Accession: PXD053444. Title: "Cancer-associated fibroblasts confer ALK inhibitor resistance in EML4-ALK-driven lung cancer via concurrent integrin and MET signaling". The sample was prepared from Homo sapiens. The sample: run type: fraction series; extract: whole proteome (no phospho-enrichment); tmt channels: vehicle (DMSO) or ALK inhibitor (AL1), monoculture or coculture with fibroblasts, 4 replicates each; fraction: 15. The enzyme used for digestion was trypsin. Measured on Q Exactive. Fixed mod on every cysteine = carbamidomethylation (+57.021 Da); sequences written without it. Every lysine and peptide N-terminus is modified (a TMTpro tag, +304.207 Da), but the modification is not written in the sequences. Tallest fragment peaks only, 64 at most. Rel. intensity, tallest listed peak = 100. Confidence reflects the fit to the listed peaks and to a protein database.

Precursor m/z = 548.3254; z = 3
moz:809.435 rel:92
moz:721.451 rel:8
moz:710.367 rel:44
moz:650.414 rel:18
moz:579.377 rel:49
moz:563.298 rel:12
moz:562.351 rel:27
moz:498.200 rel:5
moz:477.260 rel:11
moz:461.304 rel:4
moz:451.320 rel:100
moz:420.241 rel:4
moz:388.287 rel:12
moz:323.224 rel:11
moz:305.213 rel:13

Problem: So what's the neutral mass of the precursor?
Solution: That works out to 1641.954 Da: (m/z − 1.00728) × 3.

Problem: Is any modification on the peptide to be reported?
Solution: None to report.

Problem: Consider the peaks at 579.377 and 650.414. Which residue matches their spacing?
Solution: Gap 71.037: alanine (A), residue mass 71.037.

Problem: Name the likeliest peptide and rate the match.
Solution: EEFVLAAQK (near certain, 99%)

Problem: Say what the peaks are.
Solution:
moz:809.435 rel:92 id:b4
moz:721.451 rel:8 id:y4
moz:710.367 rel:44 id:b3
moz:650.414 rel:18 id:y3
moz:579.377 rel:49 id:y2
moz:563.298 rel:12 id:b2
moz:562.351 rel:27 id:y2-NH3
moz:498.200 rel:5 id:unknown
moz:477.260 rel:11 id:unknown
moz:461.304 rel:4 id:unknown
moz:451.320 rel:100 id:y1
moz:420.241 rel:4 id:unknown
moz:388.287 rel:12 id:unknown
moz:323.224 rel:11 id:unknown
moz:305.213 rel:13 id:tag ion

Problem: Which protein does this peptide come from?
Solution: Electrogenic aspartate/glutamate antiporter SLC25A13, mitochondrial (SLC25A13, Q9UJS0), residues 252 to 260.

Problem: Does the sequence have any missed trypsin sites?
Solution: None present.

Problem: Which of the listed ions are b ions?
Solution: b2, b3 and b4.

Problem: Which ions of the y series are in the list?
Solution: y1, y2, y3 and y4.